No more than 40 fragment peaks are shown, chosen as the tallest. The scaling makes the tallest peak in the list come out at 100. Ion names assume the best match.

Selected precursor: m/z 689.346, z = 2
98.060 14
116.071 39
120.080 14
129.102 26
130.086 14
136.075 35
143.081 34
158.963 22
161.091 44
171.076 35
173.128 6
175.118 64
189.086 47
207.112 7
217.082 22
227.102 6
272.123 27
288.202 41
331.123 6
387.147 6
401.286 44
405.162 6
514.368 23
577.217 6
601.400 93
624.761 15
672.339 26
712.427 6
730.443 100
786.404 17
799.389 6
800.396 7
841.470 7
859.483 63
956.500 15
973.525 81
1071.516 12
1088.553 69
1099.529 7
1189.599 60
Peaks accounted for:
ion	m/z
y1	175.12
y2	288.20
y3	401.29
y4	514.37
y5	601.40
y6	730.44
y7	859.48
y8	973.53
y9	1088.55
y10	1189.60
b2	189.09
b4	405.16
y6-H2O	712.43
y7-H2O	841.47
y8-NH3	956.50
b2-H2O	171.08
b3-H2O	272.12
b4-H2O	387.15
a2	161.09
TD internal	217.08
TDN internal	331.12
Suggested sequence: STTDNEESLLLR (confidence 0.99)
Elemental formula: C56H96N16O24
Monoisotopic mass: 1376.6783 Da
Share of listed intensity explained: 73%
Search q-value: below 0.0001
Protein: Vacuole transporter chaperone complex subunit 5 (VTC5, P38966)
Protein positions: 661-672
Order not shown by the fragments: S1-T2

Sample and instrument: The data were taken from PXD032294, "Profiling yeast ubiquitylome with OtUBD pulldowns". The biological material was derived from Saccharomyces cerevisiae. The study tests an affinity resin built from a high-affinity ubiquitin-binding domain (OtUBD) for enriching ubiquitylated proteins from budding yeast lysates. One experiment compares OtUBD resin with a control resin under native and denaturing lysis. A second compares OtUBD-enriched ubiquitylomes of wild-type yeast with E3 ligase deletion strains (bre1Δ, pib1Δ) by label-free quantitation. Conditions of this sample: material: whole cell lysate, affinity pulldown eluate; medium: YPD; time: mid-exponential phase. Digestion: trypsin. Note that the instrument was Q Exactive.